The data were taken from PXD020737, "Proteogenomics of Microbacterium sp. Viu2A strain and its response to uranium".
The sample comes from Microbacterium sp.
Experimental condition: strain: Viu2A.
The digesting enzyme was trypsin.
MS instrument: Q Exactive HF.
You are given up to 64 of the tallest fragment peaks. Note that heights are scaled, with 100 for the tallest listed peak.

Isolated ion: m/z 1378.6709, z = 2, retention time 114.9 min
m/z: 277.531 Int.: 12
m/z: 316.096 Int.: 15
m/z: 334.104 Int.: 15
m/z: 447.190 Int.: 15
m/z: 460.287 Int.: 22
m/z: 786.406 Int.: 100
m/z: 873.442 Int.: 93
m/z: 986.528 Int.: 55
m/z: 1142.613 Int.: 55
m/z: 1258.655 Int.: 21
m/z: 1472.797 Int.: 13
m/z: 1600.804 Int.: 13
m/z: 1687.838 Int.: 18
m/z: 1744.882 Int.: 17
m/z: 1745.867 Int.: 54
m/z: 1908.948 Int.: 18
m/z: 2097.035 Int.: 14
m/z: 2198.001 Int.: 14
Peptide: MDSILTSTYGSETLDGVLSPNDTLAR (probable)
Monoisotopic mass: 2755.3222 Da; Explained intensity: 74%; Bond coverage: 10 of 25; From protein: Sugar ABC transporter substrate-binding protein (xylF, A0A4Y4BA09); Location: 236-261; Observed mass: 2755.327 Da
Annotation: 460.287 = y4; 786.406 = y7; 873.442 = y8; 986.528 = y9; 1142.613 = y11; 1600.804 = y15; 1687.838 = y16; 1744.882 = y17; 334.104 = b3; 447.190 = b4; 316.096 = b3-H2O